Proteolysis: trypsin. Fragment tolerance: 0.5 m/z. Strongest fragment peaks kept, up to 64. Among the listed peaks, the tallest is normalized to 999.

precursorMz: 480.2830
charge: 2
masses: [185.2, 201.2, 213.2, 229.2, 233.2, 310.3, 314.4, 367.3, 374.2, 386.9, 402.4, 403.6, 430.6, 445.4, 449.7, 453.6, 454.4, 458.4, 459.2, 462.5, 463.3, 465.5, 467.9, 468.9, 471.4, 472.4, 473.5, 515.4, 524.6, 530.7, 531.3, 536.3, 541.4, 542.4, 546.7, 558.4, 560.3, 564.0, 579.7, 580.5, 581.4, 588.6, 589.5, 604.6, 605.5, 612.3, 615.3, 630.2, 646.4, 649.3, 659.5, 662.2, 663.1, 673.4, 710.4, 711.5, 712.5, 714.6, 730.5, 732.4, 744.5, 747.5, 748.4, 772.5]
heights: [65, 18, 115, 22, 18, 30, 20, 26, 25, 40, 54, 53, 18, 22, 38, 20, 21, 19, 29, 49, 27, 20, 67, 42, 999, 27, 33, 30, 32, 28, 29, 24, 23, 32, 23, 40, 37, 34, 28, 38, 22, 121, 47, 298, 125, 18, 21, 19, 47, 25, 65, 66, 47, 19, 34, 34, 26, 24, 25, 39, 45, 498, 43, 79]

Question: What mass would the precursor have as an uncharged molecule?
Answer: It comes to 958.551 Da, via (m/z − 1.00728) × 2.

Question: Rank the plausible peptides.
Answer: IVTMLPASK
Posterior probability: 95%
Could also be: none

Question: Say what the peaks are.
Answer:
  185.2 a2
  213.2 b2
  471.4 p-H2O++
  515.4 y5
  558.4 b5
  646.4 y6
  730.5 y7-NH3
  747.5 y7
  748.4 y7 iso1

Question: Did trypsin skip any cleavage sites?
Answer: None present.

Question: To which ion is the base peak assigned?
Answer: You are looking at p-H2O++ at m/z 471.4, which corresponds to the whole peptide after loss of water.

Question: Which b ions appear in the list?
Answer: b2 and b5.